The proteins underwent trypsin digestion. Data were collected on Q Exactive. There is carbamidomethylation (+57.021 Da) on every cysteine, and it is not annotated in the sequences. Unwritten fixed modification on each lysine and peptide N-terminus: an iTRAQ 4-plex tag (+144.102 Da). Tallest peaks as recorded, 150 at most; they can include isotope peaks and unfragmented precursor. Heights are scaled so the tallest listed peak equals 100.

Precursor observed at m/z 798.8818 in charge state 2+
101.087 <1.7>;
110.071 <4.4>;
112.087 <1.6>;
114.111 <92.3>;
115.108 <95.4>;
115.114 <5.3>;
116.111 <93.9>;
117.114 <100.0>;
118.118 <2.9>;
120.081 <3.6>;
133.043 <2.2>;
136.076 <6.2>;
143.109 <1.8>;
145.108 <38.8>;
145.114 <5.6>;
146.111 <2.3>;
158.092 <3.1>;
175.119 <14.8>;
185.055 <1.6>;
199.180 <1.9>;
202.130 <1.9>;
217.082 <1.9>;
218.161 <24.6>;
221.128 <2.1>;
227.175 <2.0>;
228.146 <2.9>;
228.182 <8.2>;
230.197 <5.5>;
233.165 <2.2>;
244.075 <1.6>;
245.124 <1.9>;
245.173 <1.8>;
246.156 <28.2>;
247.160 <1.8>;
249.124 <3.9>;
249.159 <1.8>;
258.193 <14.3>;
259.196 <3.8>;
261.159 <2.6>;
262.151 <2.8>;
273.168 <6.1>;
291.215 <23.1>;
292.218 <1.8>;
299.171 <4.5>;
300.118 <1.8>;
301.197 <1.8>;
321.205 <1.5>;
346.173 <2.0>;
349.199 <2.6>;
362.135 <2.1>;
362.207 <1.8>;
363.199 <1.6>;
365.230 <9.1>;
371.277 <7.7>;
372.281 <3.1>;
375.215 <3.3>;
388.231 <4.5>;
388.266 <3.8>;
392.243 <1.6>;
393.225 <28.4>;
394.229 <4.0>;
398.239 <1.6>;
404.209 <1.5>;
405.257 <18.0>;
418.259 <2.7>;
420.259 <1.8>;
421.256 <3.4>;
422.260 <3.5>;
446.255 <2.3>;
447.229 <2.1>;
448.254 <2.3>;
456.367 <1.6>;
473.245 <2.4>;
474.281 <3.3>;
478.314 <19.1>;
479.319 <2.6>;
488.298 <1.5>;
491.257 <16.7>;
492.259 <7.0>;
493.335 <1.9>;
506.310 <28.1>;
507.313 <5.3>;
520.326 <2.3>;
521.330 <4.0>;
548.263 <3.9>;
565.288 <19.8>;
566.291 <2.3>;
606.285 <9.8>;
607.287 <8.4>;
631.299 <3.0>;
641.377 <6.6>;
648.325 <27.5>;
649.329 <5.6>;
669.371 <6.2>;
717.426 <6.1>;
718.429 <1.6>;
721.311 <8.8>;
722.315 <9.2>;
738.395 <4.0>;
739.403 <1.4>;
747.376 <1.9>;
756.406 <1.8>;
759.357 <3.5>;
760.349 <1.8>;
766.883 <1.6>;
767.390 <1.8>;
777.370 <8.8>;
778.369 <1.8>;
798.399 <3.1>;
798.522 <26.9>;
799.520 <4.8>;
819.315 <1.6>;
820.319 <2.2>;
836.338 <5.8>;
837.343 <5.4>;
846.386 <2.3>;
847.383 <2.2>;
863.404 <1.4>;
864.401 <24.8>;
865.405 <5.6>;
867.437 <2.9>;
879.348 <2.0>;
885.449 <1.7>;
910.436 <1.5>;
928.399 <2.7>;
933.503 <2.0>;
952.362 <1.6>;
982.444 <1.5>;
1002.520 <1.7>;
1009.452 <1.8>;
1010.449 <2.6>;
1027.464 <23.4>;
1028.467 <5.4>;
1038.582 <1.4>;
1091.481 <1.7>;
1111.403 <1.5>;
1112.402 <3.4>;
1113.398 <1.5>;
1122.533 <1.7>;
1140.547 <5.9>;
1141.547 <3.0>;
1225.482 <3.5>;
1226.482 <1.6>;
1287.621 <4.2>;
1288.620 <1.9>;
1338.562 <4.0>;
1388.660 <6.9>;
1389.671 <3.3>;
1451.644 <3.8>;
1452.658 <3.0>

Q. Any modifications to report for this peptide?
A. Yes, it has oxidation on M7.

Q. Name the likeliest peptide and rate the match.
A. TFLYSEM[+15.9949]CNK [almost certain, 99%]

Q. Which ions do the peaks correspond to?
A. 114.111 tag reporter | 115.108 tag reporter | 115.114 tag reporter | 116.111 tag reporter | 117.114 tag reporter | 118.118 tag reporter isotope | 120.081 immonium F | 133.043 immonium C(cam) | 136.076 immonium Y | 145.108 intact tag | 146.111 intact tag isotope | 218.161 a1 | 246.156 b1 | 247.160 b1 isotope | 291.215 y1 | 292.218 y1 isotope | 365.230 a2 | 375.215 b2-H2O | 388.231 y2-NH3 | 393.225 b2 | 394.229 b2 isotope | 405.257 y2 | 478.314 a3 | 479.319 a3 isotope | 488.298 b3-H2O | 506.310 b3 | 507.313 b3 isotope | 548.263 y3-NH3 | 565.288 y3 | 566.291 y3 isotope | 641.377 a4 | 648.325 y4-CH4SO | 649.329 y4-CH4SO isotope | 669.371 b4 | 738.395 b5-H2O | 739.403 b5-H2O isotope | 756.406 b5 | 766.883 precursor-CH4SO++ | 767.390 precursor-CH4SO++ isotope | 777.370 y5-CH4SO | 778.369 y5-CH4SO isotope | 864.401 y6-CH4SO | 865.405 y6-CH4SO isotope | 867.437 b6-H2O | 885.449 b6 | 928.399 y6 | 1027.464 y7-CH4SO | 1028.467 y7-CH4SO isotope | 1140.547 y8-CH4SO | 1141.547 y8-CH4SO isotope | 1287.621 y9-CH4SO | 1288.620 y9-CH4SO isotope

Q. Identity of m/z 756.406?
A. The identity of the m/z 756.406 peak is b5: the first 5 residues (TFLYS), charge 1+.

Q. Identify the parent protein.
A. A-kinase anchor protein 4 (Akap4, Q60662), residues 298 to 307.

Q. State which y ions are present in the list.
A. y1, y2, y3 and y6.

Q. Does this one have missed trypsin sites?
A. No site was missed.